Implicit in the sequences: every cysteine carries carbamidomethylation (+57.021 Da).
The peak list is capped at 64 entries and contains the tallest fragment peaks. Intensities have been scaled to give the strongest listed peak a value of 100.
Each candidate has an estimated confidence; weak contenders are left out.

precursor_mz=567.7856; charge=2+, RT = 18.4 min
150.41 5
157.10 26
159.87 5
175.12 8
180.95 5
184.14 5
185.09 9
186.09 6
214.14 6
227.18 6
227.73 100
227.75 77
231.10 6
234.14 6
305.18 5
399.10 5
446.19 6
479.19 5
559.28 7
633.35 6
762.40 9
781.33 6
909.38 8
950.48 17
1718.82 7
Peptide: SPSTESQLASK
Match probability: 0.99
Mods: none; Formula: C46H79N13O20; Monoisotopic mass: 1133.5564 Da; Mass error: +0.2 ppm; Share of listed intensity explained: 26%; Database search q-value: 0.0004; Precursor neutral mass: 1133.557 Da; Stretches of unproven order: S1-P2, S3-T4, S6-L8, S10-K11
Matched peaks:
| m/z | ion |
|---|---|
| 157.10 | a2 |
| 185.09 | b2 |
| 234.14 | y2 |
| 305.18 | y3 |
| 446.19 | int(TESQ) |
| 559.28 | parent-NH3++ |
| 633.35 | y6 |
| 762.40 | y7 |
| 950.48 | y9 |

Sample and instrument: Cleaved with trypsin. Precursor fragmentation: HCD.